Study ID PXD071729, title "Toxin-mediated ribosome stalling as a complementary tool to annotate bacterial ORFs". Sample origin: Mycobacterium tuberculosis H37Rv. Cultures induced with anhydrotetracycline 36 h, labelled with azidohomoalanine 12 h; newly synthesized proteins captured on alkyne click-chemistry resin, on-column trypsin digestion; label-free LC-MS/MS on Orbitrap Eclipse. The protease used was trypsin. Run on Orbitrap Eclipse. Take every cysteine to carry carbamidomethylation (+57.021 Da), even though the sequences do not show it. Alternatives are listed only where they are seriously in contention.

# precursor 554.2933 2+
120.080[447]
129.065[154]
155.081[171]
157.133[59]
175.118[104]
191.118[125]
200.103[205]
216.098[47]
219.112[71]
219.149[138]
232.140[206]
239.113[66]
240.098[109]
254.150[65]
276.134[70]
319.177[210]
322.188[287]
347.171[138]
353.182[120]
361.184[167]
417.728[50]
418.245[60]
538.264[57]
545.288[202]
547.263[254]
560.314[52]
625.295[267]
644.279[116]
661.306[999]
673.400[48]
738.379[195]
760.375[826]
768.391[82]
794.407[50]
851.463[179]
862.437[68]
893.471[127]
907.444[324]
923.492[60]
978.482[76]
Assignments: 175.118 = y1 +R, 322.188 = y2 +F, 538.264 = y4 +TD, 625.295 = y5 +S, 738.379 = y6 +L, 851.463 = y7 +L, 361.184 = y6-NH3++, 239.113 = b2-H2O, 240.098 = b2-NH3, 353.182 = b3-NH3, 768.391 = b7-H2O, 545.288 = precursor-H2O++, 120.080 = immonium F
Proposed sequence: QQLLSTDFR
Assignment confidence: very high, 99%
PTMs: none
Calculated monoisotopic mass: 1106.5720 Da
Bonds covered: 6 of 8
From protein: Uncharacterized HTH-type transcriptional regulator Rv0196 (Rv0196, P9WME1)
Protein positions: 86-94
Taxon: Mycobacterium tuberculosis
Measured neutral mass: 1106.572 Da
Order not shown by the fragments: T6-D7
Likely also present: AGAFVNWEGR (2+), giving 129.065 = b2, 200.103 = b3, 232.140 = y2, 347.171 = b4, 547.263 = y4, 661.306 = y5, 760.375 = y6, 907.444 = y7, 978.482 = y8